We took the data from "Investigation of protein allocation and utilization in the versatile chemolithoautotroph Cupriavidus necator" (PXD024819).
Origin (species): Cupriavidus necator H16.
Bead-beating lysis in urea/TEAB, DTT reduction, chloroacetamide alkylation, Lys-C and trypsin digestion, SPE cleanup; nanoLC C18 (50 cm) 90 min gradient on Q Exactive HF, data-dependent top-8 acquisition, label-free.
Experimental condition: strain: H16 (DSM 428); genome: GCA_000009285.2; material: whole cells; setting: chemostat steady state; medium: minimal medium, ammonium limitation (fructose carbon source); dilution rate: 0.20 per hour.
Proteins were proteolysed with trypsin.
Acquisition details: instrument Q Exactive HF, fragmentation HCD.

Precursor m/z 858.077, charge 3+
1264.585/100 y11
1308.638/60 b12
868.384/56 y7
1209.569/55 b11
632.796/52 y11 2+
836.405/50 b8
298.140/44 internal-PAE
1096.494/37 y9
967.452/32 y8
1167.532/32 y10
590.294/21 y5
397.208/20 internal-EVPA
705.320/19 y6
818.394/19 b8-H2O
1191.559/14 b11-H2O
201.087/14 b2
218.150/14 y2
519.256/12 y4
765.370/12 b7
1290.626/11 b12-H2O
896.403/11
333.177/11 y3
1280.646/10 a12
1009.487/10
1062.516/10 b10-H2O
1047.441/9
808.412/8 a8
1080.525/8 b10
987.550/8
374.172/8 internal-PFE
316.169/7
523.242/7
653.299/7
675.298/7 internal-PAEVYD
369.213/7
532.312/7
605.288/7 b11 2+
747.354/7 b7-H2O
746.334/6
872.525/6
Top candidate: EALGWAHAPFEVPAEVYDAWDAK - firm, 99%
Mods: none; Chemical formula: C121H166N28O35; Bonds covered: 15 of 22; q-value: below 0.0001; From protein: Transketolase (tktA, Q0K6Z9); Position in protein: 287-309; Protein's organism: Cupriavidus necator; Observed mass: 2571.209 Da